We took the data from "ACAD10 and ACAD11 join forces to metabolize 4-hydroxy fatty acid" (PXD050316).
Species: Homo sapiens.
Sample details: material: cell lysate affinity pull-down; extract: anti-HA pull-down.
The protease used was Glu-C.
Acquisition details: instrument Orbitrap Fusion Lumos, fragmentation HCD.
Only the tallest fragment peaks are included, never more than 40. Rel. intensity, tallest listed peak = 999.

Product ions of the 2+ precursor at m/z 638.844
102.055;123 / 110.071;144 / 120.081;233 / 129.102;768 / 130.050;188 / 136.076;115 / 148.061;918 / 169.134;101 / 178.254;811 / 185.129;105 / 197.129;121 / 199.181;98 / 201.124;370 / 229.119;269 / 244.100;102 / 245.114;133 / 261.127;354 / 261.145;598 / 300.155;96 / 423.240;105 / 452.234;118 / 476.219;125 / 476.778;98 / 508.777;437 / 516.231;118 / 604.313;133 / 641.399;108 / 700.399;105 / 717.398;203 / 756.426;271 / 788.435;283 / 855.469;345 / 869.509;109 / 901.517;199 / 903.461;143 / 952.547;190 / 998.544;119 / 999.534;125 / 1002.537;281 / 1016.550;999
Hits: {"LM[Oxidation]NTKLALDLE": 0.99}
Chemical formula: C55H97N13O19S
Matched intensity: 57%
Protein match: Keratin, type II cytoskeletal 1 (KRT1, P04264)
Protein's organism: Homo sapiens
Precursor neutral mass: 1275.673 Da
Assigned peaks: y1 at 148.061 | y2 at 261.145 | b2 at 261.127 | b4 at 476.219 | b5 at 604.313 | b6 at 717.398 | b7 at 788.435 | b8 at 901.517 | b9 at 1016.550 | b9^2+ at 508.777 | y1-H2O at 130.050 | b2-CH4SO at 197.129 | b9-CH4SO at 952.547 | b9-H2O at 998.544 | LA internal at 185.129 | LD-CO internal at 201.124 | LD internal at 229.119 | ALD internal at 300.155 | immonium E at 102.055